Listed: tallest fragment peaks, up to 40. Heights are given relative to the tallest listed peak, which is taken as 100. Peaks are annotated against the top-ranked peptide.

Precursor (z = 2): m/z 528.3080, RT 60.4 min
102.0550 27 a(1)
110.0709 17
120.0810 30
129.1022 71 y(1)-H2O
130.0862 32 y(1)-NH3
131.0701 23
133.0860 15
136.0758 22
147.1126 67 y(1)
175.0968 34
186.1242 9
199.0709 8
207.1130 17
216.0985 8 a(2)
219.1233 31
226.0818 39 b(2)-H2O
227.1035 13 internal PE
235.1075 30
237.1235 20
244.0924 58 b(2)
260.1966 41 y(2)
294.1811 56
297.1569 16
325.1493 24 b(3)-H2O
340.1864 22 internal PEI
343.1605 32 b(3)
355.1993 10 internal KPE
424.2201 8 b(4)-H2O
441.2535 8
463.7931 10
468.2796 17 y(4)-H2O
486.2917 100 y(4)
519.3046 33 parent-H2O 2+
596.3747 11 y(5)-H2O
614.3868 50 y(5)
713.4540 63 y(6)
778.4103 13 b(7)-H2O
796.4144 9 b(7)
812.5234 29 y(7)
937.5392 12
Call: ENVVKPEIK
Estimated confidence: high, 99%
Modified residues: none; Elemental formula: C47H82N12O15; Calculated monoisotopic mass: 1054.6023 Da; Explained intensity: 69%; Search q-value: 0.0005; From protein: ATP synthase subunit 5, mitochondrial (ATP5, P09457); Protein's organism: Saccharomyces cerevisiae; Precursor neutral mass: 1054.601 Da; Cleavage: one end was not made by the enzyme

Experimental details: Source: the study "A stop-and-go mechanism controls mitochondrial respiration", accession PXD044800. Taxonomy: Saccharomyces cerevisiae. The sample: material: mitochondria. Digestion protease: trypsin. Acquisition was done on Orbitrap Exploris 480.